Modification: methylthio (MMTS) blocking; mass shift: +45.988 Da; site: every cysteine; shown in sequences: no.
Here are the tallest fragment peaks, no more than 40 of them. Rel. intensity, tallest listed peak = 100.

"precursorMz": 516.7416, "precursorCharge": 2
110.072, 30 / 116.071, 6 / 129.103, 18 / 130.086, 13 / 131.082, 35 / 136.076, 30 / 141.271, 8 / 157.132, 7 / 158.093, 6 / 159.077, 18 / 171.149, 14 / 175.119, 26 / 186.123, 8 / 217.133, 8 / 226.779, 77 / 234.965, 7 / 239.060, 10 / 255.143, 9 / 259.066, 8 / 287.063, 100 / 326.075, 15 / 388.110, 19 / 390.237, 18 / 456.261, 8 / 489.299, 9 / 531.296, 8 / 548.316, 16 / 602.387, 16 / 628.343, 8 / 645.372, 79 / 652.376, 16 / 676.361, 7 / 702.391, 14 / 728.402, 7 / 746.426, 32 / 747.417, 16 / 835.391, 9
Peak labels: 175.119 y1 +R, 548.316 y4 +PLY, 645.372 y5 +P, 746.426 y6 +T, 287.063 b2 +CH, 388.110 b3 +T, 158.093 y1-NH3, 531.296 y4-NH3, 628.343 y5-NH3, 728.402 y6-H2O, 259.066 a2, 110.072 immonium H, 136.076 immonium Y
ID: CHTPPLYR
How sure: 98%
Mods: only the fixed ones
Bond coverage: 4 of 7
Protein: Large ribosomal subunit protein eL20 (RPL18A, Q02543)
Protein positions: 22-29
Neutral mass: 1031.469 Da

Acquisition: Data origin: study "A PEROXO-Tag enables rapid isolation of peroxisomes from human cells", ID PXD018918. Organism of origin: Homo sapiens. Recorded for this sample: strain: HEK293T; material: whole-cell lysate; extract: none (whole-cell digest); pool: Control-PEROXO and HA-PEROXO cells combined, high pH fractionated. Peptides were produced with trypsin as the protease. The peptides were measured on Q Exactive HF-X.